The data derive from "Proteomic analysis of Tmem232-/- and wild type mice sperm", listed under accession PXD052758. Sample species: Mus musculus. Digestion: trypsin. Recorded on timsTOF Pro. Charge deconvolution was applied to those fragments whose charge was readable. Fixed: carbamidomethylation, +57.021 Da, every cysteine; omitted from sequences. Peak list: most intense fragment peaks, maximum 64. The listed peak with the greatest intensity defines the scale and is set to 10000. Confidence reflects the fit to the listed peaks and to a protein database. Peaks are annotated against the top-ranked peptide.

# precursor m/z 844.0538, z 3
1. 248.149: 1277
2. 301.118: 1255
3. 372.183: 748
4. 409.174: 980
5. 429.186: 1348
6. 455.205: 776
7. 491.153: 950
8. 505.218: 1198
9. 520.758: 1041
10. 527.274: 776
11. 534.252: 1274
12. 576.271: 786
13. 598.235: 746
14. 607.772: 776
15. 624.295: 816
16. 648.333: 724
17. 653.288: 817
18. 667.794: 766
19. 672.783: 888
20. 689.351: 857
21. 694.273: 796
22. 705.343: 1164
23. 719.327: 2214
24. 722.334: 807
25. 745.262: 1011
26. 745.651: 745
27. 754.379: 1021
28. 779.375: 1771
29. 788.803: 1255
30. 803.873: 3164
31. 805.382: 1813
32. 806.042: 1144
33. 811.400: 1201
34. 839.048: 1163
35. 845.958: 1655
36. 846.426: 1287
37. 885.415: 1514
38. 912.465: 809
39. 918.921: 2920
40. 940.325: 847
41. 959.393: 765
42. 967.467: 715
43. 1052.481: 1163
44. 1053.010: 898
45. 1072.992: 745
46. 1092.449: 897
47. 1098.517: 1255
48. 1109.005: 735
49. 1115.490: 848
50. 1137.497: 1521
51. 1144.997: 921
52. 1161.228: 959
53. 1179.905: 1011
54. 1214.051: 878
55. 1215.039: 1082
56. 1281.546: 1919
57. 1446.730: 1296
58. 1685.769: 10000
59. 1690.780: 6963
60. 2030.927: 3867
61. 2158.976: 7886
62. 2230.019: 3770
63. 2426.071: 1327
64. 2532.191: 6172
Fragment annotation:
| m/z | ion |
|---|---|
| 372.183 | QVSG internal |
| 429.186 | b(4) |
| 722.334 | y(6) |
| 806.042 | y(22)³⁺ |
| 885.415 | y(7) |
| 918.921 | y(16)²⁺ |
| 1137.497 | y(9) |
| 1281.546 | y(11) |
| 2030.927 | y(18) |
| 2158.976 | y(20) |
| 2230.019 | y(21) |
Candidates:
#1 NWAGAGHSLQQVSGHDYYNSNPK: probable, 90%
PTMs: none
Theoretical neutral mass: 2529.1421 Da
Intensity explained: 26%
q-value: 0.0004
Protein match: Sperm microtubule associated protein 1 (Spmap1, Q9DAQ5)
Residues: 98-120